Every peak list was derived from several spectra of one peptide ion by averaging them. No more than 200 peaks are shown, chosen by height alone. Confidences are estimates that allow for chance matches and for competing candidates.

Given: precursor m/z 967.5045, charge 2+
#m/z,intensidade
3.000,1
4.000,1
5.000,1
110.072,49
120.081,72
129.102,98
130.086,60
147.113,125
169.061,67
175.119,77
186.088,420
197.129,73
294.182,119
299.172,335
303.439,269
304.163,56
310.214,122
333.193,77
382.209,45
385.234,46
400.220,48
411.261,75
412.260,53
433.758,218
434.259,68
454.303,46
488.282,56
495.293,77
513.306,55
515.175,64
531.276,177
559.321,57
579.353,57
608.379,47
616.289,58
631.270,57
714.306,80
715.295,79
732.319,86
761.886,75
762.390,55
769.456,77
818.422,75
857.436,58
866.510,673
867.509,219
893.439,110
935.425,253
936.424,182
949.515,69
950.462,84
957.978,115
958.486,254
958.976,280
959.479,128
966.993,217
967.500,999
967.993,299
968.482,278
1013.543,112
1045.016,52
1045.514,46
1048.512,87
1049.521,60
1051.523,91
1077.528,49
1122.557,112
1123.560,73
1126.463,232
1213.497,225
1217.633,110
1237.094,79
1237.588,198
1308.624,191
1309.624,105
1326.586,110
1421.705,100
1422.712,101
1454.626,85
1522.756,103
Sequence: GQILTLADAGHYDTALFK (firm)
Matched intensity: 43%
Bond coverage: 12 of 17
Residues whose order the peaks leave open: G1-Q2, G10-H11, Y12-D13, T14-L16
Annotated peaks: 110.072 is immonium H | 120.081 is immonium F | 129.102 is y1-H2O | 130.086 is y1-NH3 | 147.113 is y1 | 169.061 is b2-NH3 | 186.088 is b2 | 294.182 is y2 | 299.172 is b3 | 495.293 is b5-H2O | 513.306 is b5 | 579.353 is y5 | 608.379 is b6-H2O | 761.886 is y14^2 | 762.390 is y14^2 M+1 | 818.422 is y15^2 | 857.436 is y7 | 967.500 is precursor^2 | 967.993 is precursor^2 M+1 | 968.482 is precursor^2 M+2 | 1051.523 is y9 | 1122.557 is y10 | 1123.560 is y10 M+1 | 1237.588 is y11 | 1308.624 is y12 | 1309.624 is y12 M+1 | 1421.705 is y13 | 1422.712 is y13 M+1 | 1522.756 is y14

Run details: Organism: Escherichia coli. The experiment used HCD for fragmentation.